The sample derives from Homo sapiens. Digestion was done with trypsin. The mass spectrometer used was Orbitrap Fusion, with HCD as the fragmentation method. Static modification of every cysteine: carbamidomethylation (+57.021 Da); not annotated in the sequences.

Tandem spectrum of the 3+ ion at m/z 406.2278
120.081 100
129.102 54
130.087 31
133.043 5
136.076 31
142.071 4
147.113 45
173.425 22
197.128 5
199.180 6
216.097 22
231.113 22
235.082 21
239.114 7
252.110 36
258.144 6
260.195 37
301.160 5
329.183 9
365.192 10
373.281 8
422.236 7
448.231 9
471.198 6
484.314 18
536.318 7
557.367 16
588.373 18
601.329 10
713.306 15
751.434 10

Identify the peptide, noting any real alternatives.
LNHTYSQLLK
Chance of being right: 99%

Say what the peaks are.
129.102 -> y1-H2O, 130.087 -> y1-NH3, 136.076 -> Imm-Y, 147.113 -> y1, 260.195 -> y2, 329.183 -> internal SQL, 365.192 -> b3, 373.281 -> y3, 448.231 -> b4-H2O, 484.314 -> y4-NH3, 588.373 -> y5, 751.434 -> y6

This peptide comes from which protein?
Girdin (CCDC88A, Q3V6T2), residues 1250 to 1259.

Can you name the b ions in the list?
b3.

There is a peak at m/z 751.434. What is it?
mz=751.434; ion=y6; description=the last 6 residues (YSQLLK), charge 1+